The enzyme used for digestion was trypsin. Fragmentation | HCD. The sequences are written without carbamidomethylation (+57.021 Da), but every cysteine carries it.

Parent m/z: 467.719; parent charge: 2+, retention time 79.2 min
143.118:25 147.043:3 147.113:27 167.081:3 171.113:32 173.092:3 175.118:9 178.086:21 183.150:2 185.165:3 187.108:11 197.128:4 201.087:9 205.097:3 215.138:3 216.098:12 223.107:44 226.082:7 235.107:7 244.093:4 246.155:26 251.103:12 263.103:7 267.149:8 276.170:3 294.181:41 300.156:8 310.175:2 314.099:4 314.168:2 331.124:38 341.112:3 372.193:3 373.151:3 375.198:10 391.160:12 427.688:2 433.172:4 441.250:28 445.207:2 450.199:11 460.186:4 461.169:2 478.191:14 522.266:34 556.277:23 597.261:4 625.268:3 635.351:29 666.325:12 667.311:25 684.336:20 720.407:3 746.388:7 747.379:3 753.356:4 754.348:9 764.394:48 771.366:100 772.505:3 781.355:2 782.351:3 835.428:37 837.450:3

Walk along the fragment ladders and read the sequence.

At charge 2+, a precursor m/z of 467.719 gives a neutral mass of 933.423 Da.

y ladder (C-terminus first), start = water + proton (19.018):
y1 147.113: +128.095 = K
y2 294.181: +147.068 = F
y3 441.250: +147.069 = F
y4 556.277: +115.027 = D
y5 684.336: +128.059 = Q
y6 771.366: +87.030 = S
Difference between MH+ and the last y ion: 163.06 = Y

For the matched peptide, YSQDFFK, the calculated mass is 933.423 Da.

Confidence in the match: very strong
Labelled peaks:
147.113,y(1)+
216.098,int. SQ
223.107,a(2)+
235.107,int. DF-CO
244.093,int. QD
251.103,b(2)+
263.103,int. DF
276.170,y(2)-H2O+
294.181,y(2)+
331.124,int. SQD
391.160,int. QDF
441.250,y(3)+
478.191,int. SQDF
556.277,y(4)+
666.325,y(5)-H2O+
667.311,y(5)-NH3+
684.336,y(5)+
753.356,y(6)-H2O+
754.348,y(6)-NH3+
771.366,y(6)+
Another precursor seems to contribute: VAELFEAR [z=2] - b(2)+ 171.113, y(1)+ 175.118, y(2)+ 246.155, b(3)+ 300.156, y(3)+ 375.198, y(4)+ 522.266, y(5)+ 635.351, y(6)+ 764.394, y(7)+ 835.428